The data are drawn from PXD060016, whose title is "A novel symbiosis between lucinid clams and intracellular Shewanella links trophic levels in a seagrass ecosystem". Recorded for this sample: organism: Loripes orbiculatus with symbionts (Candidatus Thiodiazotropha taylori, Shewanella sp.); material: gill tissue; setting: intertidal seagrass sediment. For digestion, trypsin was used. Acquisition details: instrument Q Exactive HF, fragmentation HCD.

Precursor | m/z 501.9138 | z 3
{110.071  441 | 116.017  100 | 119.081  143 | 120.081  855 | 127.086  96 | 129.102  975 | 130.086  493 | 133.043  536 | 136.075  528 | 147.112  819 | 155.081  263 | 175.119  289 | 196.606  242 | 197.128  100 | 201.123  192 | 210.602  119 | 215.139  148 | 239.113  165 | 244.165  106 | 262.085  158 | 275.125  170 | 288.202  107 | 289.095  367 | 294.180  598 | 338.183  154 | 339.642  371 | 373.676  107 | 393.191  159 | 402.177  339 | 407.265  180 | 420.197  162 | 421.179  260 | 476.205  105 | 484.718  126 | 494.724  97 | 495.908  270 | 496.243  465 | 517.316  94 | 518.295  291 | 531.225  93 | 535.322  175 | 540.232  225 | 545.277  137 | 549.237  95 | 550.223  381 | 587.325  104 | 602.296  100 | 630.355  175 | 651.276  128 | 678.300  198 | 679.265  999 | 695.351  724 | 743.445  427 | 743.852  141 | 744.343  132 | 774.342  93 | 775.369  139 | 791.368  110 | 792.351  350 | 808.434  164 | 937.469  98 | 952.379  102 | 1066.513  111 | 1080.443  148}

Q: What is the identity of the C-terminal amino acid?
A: K, lysine.

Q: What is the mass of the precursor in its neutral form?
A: 1502.720 Da; that is (m/z − 1.00728) times 3.

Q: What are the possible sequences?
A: QATHEEIC[Carbamidomethyl]QIFK
Conf.: 99%
Other candidates: none

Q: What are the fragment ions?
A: 679.265 b6-NH3; 129.102 y1-H2O; 120.081 imm F; 147.112 y1; 695.351 y5; 294.180 y2; 133.043 imm C(cam); 130.086 y1-NH3; 496.243 parent-NH3+++; 110.071 imm H; 550.223 b5-NH3; 339.642 b6-H2O++; 289.095 int(C[Carbamidomethyl]Q); 792.351 b7-NH3; 402.177 int(IC[Carbamidomethyl]Q); 518.295 y4-NH3; 495.908 parent-H2O+++; 421.179 b4-NH3; 540.232 b9-H2O++; 407.265 y3; 535.322 y4; 275.125 b5-H2O++; 239.113 int(TH); 808.434 y6; 420.197 b4-H2O; 1080.443 b9-NH3; 210.602 b4-H2O++; 1066.513 y8; 791.368 b7-H2O; 476.205 b8-H2O++; 952.379 b8-NH3; 602.296 y9++; 937.469 y7; 549.237 b9++; 531.225 int(EIC[Carbamidomethyl]Q)

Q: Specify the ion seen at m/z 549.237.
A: m/z 549.237: b9++, the first 9 residues (QATHEEICQ), charge 2+.